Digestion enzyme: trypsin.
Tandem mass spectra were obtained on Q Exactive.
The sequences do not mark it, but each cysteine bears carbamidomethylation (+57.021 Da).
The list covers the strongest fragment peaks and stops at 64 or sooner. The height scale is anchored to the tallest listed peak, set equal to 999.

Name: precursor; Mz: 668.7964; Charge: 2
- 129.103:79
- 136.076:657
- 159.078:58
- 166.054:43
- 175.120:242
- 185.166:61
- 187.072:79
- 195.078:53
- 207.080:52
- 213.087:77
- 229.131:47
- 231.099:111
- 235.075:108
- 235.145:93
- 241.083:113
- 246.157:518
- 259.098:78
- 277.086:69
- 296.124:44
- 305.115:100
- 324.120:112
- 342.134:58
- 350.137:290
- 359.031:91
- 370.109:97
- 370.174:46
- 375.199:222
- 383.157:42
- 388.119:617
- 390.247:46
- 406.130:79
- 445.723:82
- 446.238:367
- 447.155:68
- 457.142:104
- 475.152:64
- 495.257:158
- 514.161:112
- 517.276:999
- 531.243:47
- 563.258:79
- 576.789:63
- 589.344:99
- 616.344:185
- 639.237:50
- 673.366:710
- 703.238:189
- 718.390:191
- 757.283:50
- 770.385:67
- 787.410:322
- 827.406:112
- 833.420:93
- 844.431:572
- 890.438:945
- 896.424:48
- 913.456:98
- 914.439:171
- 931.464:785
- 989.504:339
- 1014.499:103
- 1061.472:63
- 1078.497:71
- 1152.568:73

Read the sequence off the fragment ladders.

The precursor, m/z 668.7964 with charge state 2+, has neutral mass 1335.578 Da.

Stepping through the y ions from the C-terminus, beginning from water plus a proton (19.018):
y1 175.120: +156.102 = R
y2 246.157: +71.037 = A
y3 375.199: +129.042 = E
y4 446.238: +71.039 = A
y5 517.276: +71.038 = A
y6 616.344: +99.068 = V
y7 673.366: +57.022 = G
y8 787.410: +114.044 = N
y9 844.431: +57.021 = G
y10 931.464: +87.033 = S
y11 1078.497: +147.033 = M(+15.99)
Going from the last y ion to the whole peptide (MH+): 258.09 = a gap consistent with E + E

Combined: <258.09>M[Oxidation]SGNGVAAEAR. These steps give only the mass of each gap.

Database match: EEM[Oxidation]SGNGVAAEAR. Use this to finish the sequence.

258.09 Da is EE, whose residues add up to 258.085.
Its calculated mass is 1335.572 Da, and the precursor gives 1335.578.

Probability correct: 0.99
Annotated peaks: 175.120 [y1]; 207.080 [internal M[Oxidation]S-CO]; 229.131 [y2-NH3]; 231.099 [a2]; 235.075 [internal M[Oxidation]S]; 241.083 [b2-H2O]; 246.157 [y2]; 277.086 [internal EM[Oxidation]]; 342.134 [b3-CH4SO]; 375.199 [y3]; 388.119 [b3-H2O]; 406.130 [b3]; 446.238 [y4]; 475.152 [b4-H2O]; 517.276 [y5]; 531.243 [y11-NH3^2]; 616.344 [y6]; 673.366 [y7]; 703.238 [b7-H2O]; 770.385 [y8-NH3]; 787.410 [y8]; 827.406 [y9-NH3]; 844.431 [y9]; 913.456 [y10-H2O]; 914.439 [y10-NH3]; 931.464 [y10]; 1014.499 [y11-CH4SO]; 1061.472 [y11-NH3]; 1078.497 [y11]